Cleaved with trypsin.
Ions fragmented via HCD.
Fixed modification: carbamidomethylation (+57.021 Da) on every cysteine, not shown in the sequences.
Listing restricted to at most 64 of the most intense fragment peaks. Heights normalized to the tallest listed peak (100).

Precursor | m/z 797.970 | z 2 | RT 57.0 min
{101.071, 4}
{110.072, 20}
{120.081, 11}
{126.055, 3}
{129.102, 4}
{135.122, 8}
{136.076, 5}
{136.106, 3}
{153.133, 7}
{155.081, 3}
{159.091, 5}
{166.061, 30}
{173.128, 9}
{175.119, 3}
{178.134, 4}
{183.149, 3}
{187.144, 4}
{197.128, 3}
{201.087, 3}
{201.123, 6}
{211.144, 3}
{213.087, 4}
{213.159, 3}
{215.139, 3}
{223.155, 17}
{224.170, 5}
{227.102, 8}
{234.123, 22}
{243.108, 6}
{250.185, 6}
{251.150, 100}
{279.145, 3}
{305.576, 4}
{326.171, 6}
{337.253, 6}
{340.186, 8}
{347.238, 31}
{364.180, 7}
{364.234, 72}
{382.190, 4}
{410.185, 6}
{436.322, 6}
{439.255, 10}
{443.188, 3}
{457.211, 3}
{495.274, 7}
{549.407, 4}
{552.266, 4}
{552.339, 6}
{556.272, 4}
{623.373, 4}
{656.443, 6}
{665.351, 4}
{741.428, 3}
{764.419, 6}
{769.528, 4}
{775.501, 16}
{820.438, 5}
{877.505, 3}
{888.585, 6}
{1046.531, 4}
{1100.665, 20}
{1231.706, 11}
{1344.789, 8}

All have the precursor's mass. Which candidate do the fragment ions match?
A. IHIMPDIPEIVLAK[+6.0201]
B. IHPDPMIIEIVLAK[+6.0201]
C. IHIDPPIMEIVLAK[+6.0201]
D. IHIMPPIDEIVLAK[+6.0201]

Answer: A
For the b and y ions, the match counts are 16 for A, 9 for B, 11 for C and 13 for D.

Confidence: 0.99
Matched peaks:
153.133	y1
224.170	y2
337.253	y3
436.322	y4
549.407	y5
775.501	y7
888.585	y8
1100.665	y10
1231.706	y11
1344.789	y12
741.428	y13++
251.150	b2
364.234	b3
495.274	b4
820.438	b7
1046.531	b9
135.122	y1-H2O
136.106	y1-NH3
223.155	a2
183.149	int. IP-CO
211.144	int. IP
213.087	int. PD
213.159	int. IV
227.102	int. PE
326.171	int. PDI
340.186	int. IPE
382.190	int. HIM
439.255	int. PEIV
457.211	int. IMPD
552.266	int. PDIPE
552.339	int. PEIVL
623.373	int. PEIVLA
665.351	int. PDIPEI
110.072	Imm-H